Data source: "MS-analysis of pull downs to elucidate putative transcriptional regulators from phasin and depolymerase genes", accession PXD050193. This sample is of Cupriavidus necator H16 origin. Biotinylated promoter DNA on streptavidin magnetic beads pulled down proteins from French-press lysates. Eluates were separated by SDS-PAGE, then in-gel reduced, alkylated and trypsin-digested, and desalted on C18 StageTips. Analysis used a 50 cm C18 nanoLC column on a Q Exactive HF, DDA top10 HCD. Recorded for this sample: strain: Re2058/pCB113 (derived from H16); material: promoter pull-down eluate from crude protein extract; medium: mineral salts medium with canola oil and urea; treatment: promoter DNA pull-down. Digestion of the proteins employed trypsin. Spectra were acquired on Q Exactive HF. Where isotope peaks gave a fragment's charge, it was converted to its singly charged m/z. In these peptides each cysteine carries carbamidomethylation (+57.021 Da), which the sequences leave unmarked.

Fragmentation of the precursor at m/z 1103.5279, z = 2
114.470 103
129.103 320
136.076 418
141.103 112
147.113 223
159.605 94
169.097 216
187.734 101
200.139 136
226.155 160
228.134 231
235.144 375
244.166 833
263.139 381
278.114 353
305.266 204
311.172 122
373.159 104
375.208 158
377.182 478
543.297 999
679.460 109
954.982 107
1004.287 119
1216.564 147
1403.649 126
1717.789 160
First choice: VYNLTGGVDAWASDVDPAMPK [highly likely]
PTMs: none; Elemental formula: C98H148N24O32S; Theoretical neutral mass: 2205.0412 Da; Precursor mass error: +0.0 ppm; Share of listed intensity explained: 80%; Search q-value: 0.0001; Source protein: Sulfurtransferase (pspE2, Q0K7R7)
Assigned peaks: 147.113 y(1) +K | 244.166 y(2) +P | 375.208 y(3) +M | 543.297 y(5) +PA | 1216.564 y(11) | 263.139 b(2) +VY | 377.182 b(3) +N | 129.103 y(1)-H2O | 226.155 y(2)-H2O | 235.144 a(2) | 141.103 int PA-CO | 169.097 int PA | 200.139 int NL-CO | 228.134 int NL | 278.114 int YN | 136.076 Y immonium